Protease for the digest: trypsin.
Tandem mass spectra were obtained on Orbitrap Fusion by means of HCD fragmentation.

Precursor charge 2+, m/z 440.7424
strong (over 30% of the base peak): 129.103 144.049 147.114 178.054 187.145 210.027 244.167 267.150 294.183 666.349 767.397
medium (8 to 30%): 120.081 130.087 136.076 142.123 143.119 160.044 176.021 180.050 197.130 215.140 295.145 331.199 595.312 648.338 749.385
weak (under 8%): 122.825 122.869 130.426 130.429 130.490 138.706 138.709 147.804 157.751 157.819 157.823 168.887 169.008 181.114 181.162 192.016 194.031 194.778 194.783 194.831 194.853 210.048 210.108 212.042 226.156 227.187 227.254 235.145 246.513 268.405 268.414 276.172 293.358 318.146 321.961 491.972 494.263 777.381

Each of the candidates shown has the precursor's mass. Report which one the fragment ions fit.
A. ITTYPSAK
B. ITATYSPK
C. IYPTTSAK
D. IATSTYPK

(B)
Matching b and y ions: 4 for A, 8 for B, 2 for C and 4 for D.

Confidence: 0.99
Identified fragments:
y1 +K: 147.11
y2 +P: 244.17
y3 +S: 331.20
y4 +Y: 494.26
y5 +T: 595.31
y6 +A: 666.35
y7 +T: 767.40
b2 +IT: 215.14
y1-H2O: 129.10
y1-NH3: 130.09
y2-H2O: 226.16
y6-H2O: 648.34
y7-H2O: 749.39
b2-H2O: 197.13
a2: 187.15
imm Y: 136.08